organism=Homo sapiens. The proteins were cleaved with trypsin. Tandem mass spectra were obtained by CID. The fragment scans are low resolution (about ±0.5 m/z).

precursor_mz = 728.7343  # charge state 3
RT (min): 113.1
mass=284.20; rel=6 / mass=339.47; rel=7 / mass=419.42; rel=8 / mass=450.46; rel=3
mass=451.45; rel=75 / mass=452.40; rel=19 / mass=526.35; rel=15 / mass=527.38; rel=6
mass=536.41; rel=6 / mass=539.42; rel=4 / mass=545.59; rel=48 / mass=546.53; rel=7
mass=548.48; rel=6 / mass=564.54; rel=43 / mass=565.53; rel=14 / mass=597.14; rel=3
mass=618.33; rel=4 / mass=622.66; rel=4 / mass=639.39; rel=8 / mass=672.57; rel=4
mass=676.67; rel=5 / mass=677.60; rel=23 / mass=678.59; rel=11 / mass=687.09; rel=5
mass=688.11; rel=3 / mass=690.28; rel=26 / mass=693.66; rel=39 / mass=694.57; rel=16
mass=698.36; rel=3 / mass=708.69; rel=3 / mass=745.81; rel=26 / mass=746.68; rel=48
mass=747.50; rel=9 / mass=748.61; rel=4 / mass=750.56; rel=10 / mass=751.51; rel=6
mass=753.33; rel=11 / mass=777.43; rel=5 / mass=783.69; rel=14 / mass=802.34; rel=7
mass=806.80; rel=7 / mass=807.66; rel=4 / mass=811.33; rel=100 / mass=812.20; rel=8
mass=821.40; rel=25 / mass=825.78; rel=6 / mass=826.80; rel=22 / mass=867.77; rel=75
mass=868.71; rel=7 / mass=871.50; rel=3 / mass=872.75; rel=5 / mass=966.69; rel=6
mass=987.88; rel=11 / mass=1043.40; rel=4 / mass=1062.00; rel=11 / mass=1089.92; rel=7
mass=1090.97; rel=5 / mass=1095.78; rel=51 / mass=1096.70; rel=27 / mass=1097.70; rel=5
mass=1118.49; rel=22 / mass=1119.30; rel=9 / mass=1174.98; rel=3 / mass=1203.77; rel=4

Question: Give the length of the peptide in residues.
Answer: Residue count: 13.

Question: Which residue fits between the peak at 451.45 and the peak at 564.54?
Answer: Taking the difference yields 113.09, in agreement with leucine or isoleucine (L/I), residue mass 113.08.

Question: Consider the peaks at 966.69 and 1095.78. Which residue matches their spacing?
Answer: The gap is 129.09, which matches glutamate (E), residue mass 129.04.

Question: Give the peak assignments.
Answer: [(419.42, "b1"), (451.45, "y1"), (452.40, "y1 isotope"), (539.42, "b7-H2O++"), (545.59, "y6++"), (548.48, "b7++"), (564.54, "y2"), (565.53, "y2 isotope"), (597.14, "b8++"), (690.28, "b9++"), (693.66, "y3"), (694.57, "y3 isotope"), (746.68, "b10++"), (750.56, "b4"), (806.80, "y4"), (807.66, "y4 isotope"), (811.33, "b11++"), (867.77, "b12++"), (966.69, "b6"), (1089.92, "y6"), (1090.97, "y6 isotope"), (1095.78, "b7"), (1096.70, "b7 isotope")]

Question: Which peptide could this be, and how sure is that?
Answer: (tmtpro)-NPSFSEEPWLEIK(tmtpro) [confident]

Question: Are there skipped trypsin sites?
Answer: None present.